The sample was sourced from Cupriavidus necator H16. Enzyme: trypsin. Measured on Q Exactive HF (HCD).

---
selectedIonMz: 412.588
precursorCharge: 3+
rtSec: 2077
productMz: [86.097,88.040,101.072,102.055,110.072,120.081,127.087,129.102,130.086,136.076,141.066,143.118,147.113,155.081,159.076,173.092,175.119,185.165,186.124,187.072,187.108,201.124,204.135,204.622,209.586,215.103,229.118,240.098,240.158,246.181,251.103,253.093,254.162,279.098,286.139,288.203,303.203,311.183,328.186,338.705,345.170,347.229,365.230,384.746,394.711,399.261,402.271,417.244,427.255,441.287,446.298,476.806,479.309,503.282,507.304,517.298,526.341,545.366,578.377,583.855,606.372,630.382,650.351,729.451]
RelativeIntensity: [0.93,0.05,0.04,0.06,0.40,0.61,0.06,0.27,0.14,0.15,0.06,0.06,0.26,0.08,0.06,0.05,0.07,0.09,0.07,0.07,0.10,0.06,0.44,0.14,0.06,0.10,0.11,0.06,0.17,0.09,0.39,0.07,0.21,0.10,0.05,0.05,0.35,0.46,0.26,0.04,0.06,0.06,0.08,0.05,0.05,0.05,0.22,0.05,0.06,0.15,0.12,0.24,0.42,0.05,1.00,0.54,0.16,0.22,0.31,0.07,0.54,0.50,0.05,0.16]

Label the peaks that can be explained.
y1 +K (147.113) | y2 +G (204.135) | y3 +V (303.203) | y4 +V (402.271) | y5 +D (517.298) | y6 +L (630.382) | y7 +V (729.451) | y7^2 (365.230) | b2 +RP (254.162) | b3 +G (311.183) | b4^2 +P (204.622) | b5 +V (507.304) | b6 +V (606.372) | y1-18 (129.102) | y1-17 (130.086) | y2-18 (186.124) | y2-17 (187.108) | a5 (479.309) | a6 (578.377) | internal-PG-28 (127.087) | internal-PG (155.081) | internal-LD-28 (201.124) | internal-DV (215.103) | internal-LD (229.118) | internal-VLD (328.186) | internal-VVLD (427.255) | immonium L/I (86.097) | immonium D (88.040)

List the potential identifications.
RPGPVVLDVVGK (prob. 0.99)

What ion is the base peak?
That's b5 at m/z 507.304, in other words the first 5 residues (RPGPV), charge 1+.